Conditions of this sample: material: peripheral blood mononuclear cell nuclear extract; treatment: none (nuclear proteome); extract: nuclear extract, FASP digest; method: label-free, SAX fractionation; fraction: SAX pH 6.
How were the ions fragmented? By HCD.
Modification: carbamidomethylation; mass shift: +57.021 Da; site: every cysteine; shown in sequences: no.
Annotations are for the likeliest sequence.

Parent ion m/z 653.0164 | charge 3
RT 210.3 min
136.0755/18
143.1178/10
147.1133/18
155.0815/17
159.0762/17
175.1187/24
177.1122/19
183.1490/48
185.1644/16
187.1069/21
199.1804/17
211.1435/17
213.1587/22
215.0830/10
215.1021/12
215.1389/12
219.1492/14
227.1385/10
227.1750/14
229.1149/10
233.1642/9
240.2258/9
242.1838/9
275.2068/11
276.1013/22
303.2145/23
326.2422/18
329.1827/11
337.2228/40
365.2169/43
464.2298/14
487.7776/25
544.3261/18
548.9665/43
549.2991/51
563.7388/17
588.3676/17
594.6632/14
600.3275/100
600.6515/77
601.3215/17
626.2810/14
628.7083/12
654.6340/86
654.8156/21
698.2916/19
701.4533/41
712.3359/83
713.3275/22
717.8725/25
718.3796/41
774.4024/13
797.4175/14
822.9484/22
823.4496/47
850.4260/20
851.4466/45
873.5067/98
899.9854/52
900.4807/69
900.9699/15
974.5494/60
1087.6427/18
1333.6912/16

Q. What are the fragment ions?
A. 147.1133 is y1; 275.2068 is y2; 588.3676 is y5; 701.4533 is y6; 873.5067 is y8; 974.5494 is y9; 487.7776 is y9²⁺; 1087.6427 is y10; 544.3261 is y10²⁺; 1333.6912 is y12; 717.8725 is y13²⁺; 822.9484 is y15²⁺; 851.4466 is y16²⁺; 899.9854 is y17²⁺; 600.3275 is y17³⁺; 159.0762 is b2; 365.2169 is internal PGPI; 718.3796 is y13²⁺ 13C; 900.4807 is y17²⁺ 13C

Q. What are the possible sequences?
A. SAPGPITMDLTGDLEALKK
Match probability: 0.99